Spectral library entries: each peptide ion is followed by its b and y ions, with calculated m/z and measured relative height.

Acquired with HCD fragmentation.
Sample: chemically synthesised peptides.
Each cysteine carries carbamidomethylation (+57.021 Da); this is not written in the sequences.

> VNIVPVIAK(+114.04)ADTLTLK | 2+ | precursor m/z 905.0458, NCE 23
147.113/1 "y1"
214.119/11 "b2"
260.197/1 "y2"
327.203/58 "b3"
426.271/47 "b4"
523.324/2 "b5"
622.392/3 "b6"
690.403/2 "y6"
692.414/65 "y12(2+)"
735.476/7 "b7"
741.948/15 "y13(2+)"
761.440/6 "y7"
798.490/4 "y14(2+)"
1003.578/7 "y8"
1074.615/11 "y9"
1187.699/7 "y10"
1383.821/100 "y12"
1482.889/4 "y13"

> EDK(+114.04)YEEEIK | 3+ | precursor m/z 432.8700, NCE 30
147.113/95 "y1"
245.077/3 "b2"
260.197/81 "y2"
389.239/27 "y3"
405.698/3 "y6(2+)"
487.215/10 "b3"
518.282/100 "y4"
526.767/6 "y7(2+)"
647.325/90 "y5"
810.388/32 "y6"

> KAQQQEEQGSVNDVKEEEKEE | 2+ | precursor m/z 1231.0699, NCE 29
200.139/4 "b2"
328.198/33 "b3"
405.198/72 "y3"
456.257/15 "b4"
534.241/50 "y4"
584.315/22 "b5"
663.283/43 "y5"
713.358/37 "b6"
721.829/4 "b13(2+)"
792.326/61 "y6"
842.400/50 "b7"
899.932/15 "b16(2+)"
920.421/78 "y7"
964.453/22 "b17(2+)"
970.459/41 "b8"
1019.489/96 "y8"
1027.480/11 "b9"
1028.974/41 "b18(2+)"
1067.475/7 "y18(2+)"
1093.022/100 "b19(2+)"
1114.512/20 "b10"
1131.504/22 "y19(2+)"
1134.516/15 "y9"
1157.543/85 "b20(2+)"
1167.022/39 "y20(2+)"
1213.581/43 "b11"
1248.559/24 "y10"
1327.624/9 "b12"
1347.627/4 "y11"
1442.651/11 "b13"

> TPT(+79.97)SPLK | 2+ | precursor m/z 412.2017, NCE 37
147.113/100 "y1"
199.108/30 "b2"
260.197/22 "y2"
357.250/96 "y3"
361.678/76 "y6(2+)"
380.122/6 "b3"
444.282/52 "y4"
467.154/9 "b4"

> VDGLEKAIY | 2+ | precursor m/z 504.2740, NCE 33
182.081/100 "y1"
215.103/63 "b2"
272.124/37 "b3"
295.165/10 "y2"
385.208/4 "b4"
494.297/24 "y4"
514.251/9 "b5"
623.340/24 "y5"
642.346/11 "b6"
713.383/72 "b7"
736.424/3 "y6"
793.445/29 "y7"
826.467/25 "b8"
908.472/33 "y8"

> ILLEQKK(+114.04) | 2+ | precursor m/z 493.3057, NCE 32
227.175/50 "b2"
261.156/14 "y1"
389.251/27 "y2"
436.764/7 "y6(2+)"
517.309/20 "y3"
646.352/35 "y4"
759.436/100 "y5"
872.520/32 "y6"

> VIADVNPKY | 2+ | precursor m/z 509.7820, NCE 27
182.081/5 "y1"
213.160/28 "b2"
284.197/3 "b3"
310.176/1 "y2"
399.224/2 "b4"
407.229/12 "y3"
460.248/3 "y8(2+)"
521.272/4 "y4"
620.340/8 "y5"
735.367/10 "y6"
806.404/100 "y7"
919.488/9 "y8"

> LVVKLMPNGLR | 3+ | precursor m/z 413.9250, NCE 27
175.119/17 "y1"
213.160/32 "b2"
278.664/21 "y5(2+)"
288.203/2 "y2"
312.228/2 "b3"
345.224/21 "y3"
440.323/10 "b4"
459.267/24 "y4"
464.773/42 "y8(2+)"
514.308/42 "y9(2+)"
553.407/10 "b5"
556.320/100 "y5"
563.842/17 "y10(2+)"
684.448/9 "b6"
687.361/43 "y6"
800.445/85 "y7"
928.540/11 "y8"

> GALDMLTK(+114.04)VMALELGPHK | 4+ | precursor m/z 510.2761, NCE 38
129.066/48 "b2"
147.113/12 "y1"
242.150/9 "b3"
276.169/9 "y5(2+)"
284.172/22 "y2"
340.690/5 "y6(2+)"
357.177/11 "b4"
381.224/48 "y3"
397.232/14 "y7(2+)"
432.751/7 "y8(2+)"
438.246/100 "y4"
488.217/6 "b5"
498.271/10 "y9(2+)"
547.805/3 "y10(2+)"
551.330/100 "y5"
601.301/5 "b6"
668.874/16 "y11(2+)"
680.373/82 "y6"
719.398/23 "y12(2+)"
775.940/6 "y13(2+)"
793.457/69 "y7"
864.494/98 "y8"
944.487/4 "b8"
995.534/83 "y9"
1094.603/53 "y10"
1336.741/8 "y11"
1437.788/6 "y12"

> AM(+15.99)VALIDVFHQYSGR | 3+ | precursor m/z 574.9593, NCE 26
219.080/53 "b2"
318.148/23 "b3"
319.172/2 "y3"
374.180/5 "y6(2+)"
389.185/7 "b4"
447.714/3 "y7(2+)"
482.236/6 "y4"
497.249/9 "y8(2+)"
502.269/2 "b5"
554.762/15 "y9(2+)"
610.294/11 "y5"
611.304/32 "y10(2+)"
667.846/41 "y11(2+)"
703.365/95 "y12(2+)"
730.380/4 "b7"
747.353/13 "y6"
752.899/100 "y13(2+)"
894.422/16 "y7"
976.517/2 "b9"
993.490/5 "y8"
1108.517/13 "y9"
1221.601/4 "y10"

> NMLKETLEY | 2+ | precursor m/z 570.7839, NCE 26
182.081/100 "y1"
246.091/27 "b2"
311.124/11 "y2"
359.175/18 "b3"
415.726/2 "b7(2+)"
424.208/3 "y3"
480.247/7 "b8(2+)"
616.312/4 "b5"
717.360/18 "b6"
782.393/21 "y6"
830.444/36 "b7"
895.477/60 "y7"
959.487/47 "b8"
1026.518/3 "y8"

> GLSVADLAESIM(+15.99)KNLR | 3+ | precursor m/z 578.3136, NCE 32
171.113/27 "b2"
175.119/5 "y1"
258.145/17 "b3"
288.203/2 "y2"
357.213/2 "b4"
402.246/4 "y3"
439.250/5 "y7(2+)"
503.771/6 "y8(2+)"
530.341/4 "y4"
539.290/15 "y9(2+)"
595.832/19 "y10(2+)"
653.345/30 "y11(2+)"
677.376/6 "y5"
688.864/100 "y12(2+)"
738.398/23 "y13(2+)"
781.914/85 "y14(2+)"
790.460/3 "y6"
877.492/9 "y7"
1006.535/8 "y8"
1077.572/8 "y9"
1190.656/1 "y10"

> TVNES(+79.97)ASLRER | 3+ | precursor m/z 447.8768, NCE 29
175.119/31 "y1"
201.123/65 "b2"
304.162/6 "y2"
315.166/3 "b3"
330.693/15 "y5(2+)"
366.212/34 "y6(2+)"
449.711/11 "y7(2+)"
460.263/4 "y3"
519.734/7 "b9(2+)"
571.253/100 "y9(2+)"
573.347/3 "y4"
620.788/15 "y10(2+)"
660.379/6 "y5"
731.416/6 "y6"

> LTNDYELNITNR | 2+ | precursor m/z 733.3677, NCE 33
175.119/17 "y1"
215.139/33 "b2"
289.162/16 "y2"
329.182/3 "b3"
390.210/53 "y3"
444.209/24 "b4"
503.294/28 "y4"
511.767/2 "y8(2+)"
607.272/5 "b5"
617.337/71 "y5"
730.421/88 "y6"
736.315/5 "b6"
859.463/100 "y7"
1022.527/73 "y8"
1137.553/49 "y9"
1251.596/68 "y10"
1352.644/14 "y11"